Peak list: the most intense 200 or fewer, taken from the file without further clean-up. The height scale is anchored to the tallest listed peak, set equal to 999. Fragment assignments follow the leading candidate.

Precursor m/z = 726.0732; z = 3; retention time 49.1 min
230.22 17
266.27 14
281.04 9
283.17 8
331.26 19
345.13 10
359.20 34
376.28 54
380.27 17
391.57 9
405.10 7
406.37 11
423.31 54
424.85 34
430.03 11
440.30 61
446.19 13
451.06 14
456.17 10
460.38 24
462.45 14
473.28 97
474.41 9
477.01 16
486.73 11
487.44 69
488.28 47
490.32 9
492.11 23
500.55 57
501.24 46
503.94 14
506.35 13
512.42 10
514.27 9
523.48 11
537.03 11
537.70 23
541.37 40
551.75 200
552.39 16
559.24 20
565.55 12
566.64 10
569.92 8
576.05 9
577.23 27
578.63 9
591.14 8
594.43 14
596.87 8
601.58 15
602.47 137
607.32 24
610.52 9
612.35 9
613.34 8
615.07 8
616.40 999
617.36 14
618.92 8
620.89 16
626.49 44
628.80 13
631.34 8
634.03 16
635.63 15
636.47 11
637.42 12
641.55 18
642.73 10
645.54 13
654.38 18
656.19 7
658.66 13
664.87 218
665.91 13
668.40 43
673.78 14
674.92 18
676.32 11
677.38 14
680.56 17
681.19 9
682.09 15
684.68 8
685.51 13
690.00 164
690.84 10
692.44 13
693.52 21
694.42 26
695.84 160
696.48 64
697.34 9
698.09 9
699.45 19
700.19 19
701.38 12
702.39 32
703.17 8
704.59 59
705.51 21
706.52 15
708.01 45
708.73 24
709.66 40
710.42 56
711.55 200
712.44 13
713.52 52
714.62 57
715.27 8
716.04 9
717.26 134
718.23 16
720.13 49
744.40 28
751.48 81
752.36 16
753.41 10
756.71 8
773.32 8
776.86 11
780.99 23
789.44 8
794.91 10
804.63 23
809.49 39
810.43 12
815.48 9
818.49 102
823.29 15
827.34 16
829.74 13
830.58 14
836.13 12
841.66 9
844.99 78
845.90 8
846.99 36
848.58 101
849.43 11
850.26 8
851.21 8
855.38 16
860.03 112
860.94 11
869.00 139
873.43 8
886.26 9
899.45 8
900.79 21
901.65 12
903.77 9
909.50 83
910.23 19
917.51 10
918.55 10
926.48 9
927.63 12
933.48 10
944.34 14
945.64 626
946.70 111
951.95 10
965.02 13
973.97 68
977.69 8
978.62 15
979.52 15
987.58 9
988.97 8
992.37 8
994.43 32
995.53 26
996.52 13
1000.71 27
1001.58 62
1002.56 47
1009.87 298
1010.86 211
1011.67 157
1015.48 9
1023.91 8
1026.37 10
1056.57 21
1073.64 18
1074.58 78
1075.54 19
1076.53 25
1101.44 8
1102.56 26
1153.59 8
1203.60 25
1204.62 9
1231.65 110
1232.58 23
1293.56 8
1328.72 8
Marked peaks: 440.30 -> y4, 751.48 -> y7 +PLT, 376.28 -> y7^2, 848.58 -> y8 +P, 424.85 -> y8^2, 945.64 -> y9 +P, 473.28 -> y9^2, 1074.58 -> y10 +E, 602.47 -> y11^2 +E, 780.99 -> y12^2 +K(+229.16), 844.99 -> y14^2 +AG, 909.50 -> y15^2 +E, 359.20 -> b1 +(+229.16)-E, 616.40 -> b4 +EAG, 487.44 -> b5^2 +K(+229.16), 551.75 -> b6^2 +E, 1231.65 -> b7 +E, 664.87 -> b8^2 +P, 713.52 -> b9^2 +P, 818.49 -> b11^2 +PL, 869.00 -> b12^2 +T, 1001.58 -> b15^2 +PPA, 423.31 -> y4-17, 860.03 -> b12-18^2, 460.38 -> a2, 617.36 -> b4 13C, 752.36 -> y7 13C, 849.43 -> y8 13C, 946.70 -> y9 13C, 1075.54 -> y10 13C, 1232.58 -> b7 13C
Candidate: (+229.16)-EEAGK(+229.16)EEPPPLTPPAR
Match probability: 99%
Could also be: none
Formula: C91[13C]8H160N22[15N]2O30
Calculated monoisotopic mass: 2175.1941 Da
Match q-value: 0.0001

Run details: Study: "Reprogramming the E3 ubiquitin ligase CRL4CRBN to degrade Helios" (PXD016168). Species of origin: Homo sapiens. Recorded for this sample: run type: fraction series; strain: Jurkat; material: cells; health: T-cell acute lymphoblastic leukemia cell line; time: 4 hours; tmt channels: vehicle (DMSO) x3, ALV1 1 µM, ALV2 1 µM; fraction: 8. Proteins were proteolysed with trypsin. Note that the data were acquired on Orbitrap Fusion Lumos with CID fragmentation. Low-resolution MS/MS; allow 0.5 m/z on fragment masses.